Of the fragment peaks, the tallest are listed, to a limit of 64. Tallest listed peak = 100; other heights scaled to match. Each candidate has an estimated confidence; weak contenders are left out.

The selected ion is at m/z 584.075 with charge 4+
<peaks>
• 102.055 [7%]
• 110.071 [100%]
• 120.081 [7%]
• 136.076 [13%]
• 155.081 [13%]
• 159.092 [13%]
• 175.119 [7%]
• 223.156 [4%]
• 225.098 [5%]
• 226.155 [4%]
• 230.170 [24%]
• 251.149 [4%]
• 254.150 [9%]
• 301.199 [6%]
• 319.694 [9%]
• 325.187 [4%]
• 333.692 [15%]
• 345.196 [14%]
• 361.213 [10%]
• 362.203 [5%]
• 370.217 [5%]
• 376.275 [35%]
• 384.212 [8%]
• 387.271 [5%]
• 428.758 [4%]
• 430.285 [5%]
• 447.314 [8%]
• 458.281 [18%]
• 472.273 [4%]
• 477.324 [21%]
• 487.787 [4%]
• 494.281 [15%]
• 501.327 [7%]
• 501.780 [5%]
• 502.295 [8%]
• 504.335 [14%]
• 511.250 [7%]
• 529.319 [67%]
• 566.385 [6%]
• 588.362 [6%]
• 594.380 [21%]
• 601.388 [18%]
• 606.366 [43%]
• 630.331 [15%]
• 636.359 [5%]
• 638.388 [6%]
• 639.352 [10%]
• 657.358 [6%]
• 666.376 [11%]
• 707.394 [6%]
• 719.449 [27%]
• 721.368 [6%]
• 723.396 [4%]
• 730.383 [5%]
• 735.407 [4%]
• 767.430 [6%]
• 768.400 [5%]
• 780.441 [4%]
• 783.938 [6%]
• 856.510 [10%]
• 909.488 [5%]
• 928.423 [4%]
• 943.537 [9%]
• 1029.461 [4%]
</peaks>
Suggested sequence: [+229.1629]-DIAHTPGVAADLSHIETK[+229.1629]
Probability correct: 0.99
Modified residues: a TMT 6/10/11-plex tag on the N-terminus and a TMT 6/10/11-plex tag on K18; Theoretical neutral mass: 2332.2793 Da; Explained intensity: 67%; Backbone bonds with an ion: 12 of 17; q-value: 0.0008; Source protein: Malate dehydrogenase, mitochondrial (MDH2, P40926); Species: Homo sapiens; Order taken from the database: G7-L12
Fragment annotation: imm E 102.055 | imm H 110.071 | internal PG 155.081 | internal HI-CO 223.156 | internal SH 225.098 | intact tag 230.170 | internal HI 251.149 | internal PGV 254.150 | internal PGVA 325.187 | b4^2+ 333.692 | b1 345.196 | y1 376.275 | b5^2+ 384.212 | y5^2+ 428.758 | a2 430.285 | b2 458.281 | y6^2+ 472.273 | y2 477.324 | a3 501.327 | b8-H2O^2+ 501.780 | internal PGVAAD 511.250 | b3 529.319 | y3 606.366 | b11-H2O^2+ 630.331 | b4 666.376 | y4 719.449 | b13-H2O^2+ 730.383 | y12^2+ 735.407 | b5 767.430 | y13^2+ 783.938 | y5 856.510 | y6 943.537

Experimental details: This sample is of Homo sapiens origin. Recorded for this sample: run type: fraction series; material: synovial tissue; mixed groups: rheumatoid arthritis pools and osteoarthritis pools; extract: high pH reversed-phase peptide fraction. The proteins were cleaved with trypsin. Instrument: Q Exactive, HCD.